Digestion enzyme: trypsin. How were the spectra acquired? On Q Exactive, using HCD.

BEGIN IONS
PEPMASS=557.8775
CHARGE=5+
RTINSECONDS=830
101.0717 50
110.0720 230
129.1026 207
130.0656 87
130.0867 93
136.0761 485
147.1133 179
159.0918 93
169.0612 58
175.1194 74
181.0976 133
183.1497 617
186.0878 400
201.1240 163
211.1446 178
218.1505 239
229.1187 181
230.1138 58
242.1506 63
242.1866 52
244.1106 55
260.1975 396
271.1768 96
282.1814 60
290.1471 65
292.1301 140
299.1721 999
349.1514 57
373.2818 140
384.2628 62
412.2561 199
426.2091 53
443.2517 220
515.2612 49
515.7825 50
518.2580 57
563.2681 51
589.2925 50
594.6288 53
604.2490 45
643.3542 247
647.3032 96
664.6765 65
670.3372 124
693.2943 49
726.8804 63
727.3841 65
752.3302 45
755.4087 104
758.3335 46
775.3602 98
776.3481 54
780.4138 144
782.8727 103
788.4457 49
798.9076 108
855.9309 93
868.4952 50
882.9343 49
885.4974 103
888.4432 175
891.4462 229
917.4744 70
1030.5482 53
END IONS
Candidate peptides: {"YQGWSATPIANGSLGHDIHHPRGDAK": "99%"}
Modifications: none | Share of listed intensity explained: 51% | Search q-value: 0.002 | Neutral mass: 2784.351 Da | Peptide ends: one end was not made by the enzyme | Order not fixed by the main ion series: Y1-Q2, W4-T7, P8-I9, G12-S13, G15-D17, P21-D24
Matched peaks:
299.1721 int IAN
136.0761 imm(Y)
643.3542 y6
218.1505 y2
110.0720 imm(H)
891.4462 y17^2+
129.1026 y1-H2O
147.1133 y1
201.1240 y2-NH3
780.4138 y7
292.1301 b2
670.3372 y12^2+
798.9076 y15^2+
130.0867 y1-NH3
159.0918 imm(W)
855.9309 y16^2+
917.4744 y8
727.3841 y13^2+ isotope
664.6765 y19^3+
726.8804 y13^2+
282.1814 int PIA
349.1514 b3
426.2091 int PRGD
1030.5482 y9
594.6288 y17^3+
101.0717 imm(Q)
515.7825 y9^2+
882.9343 y17-NH3^2+
604.2490 b5-H2O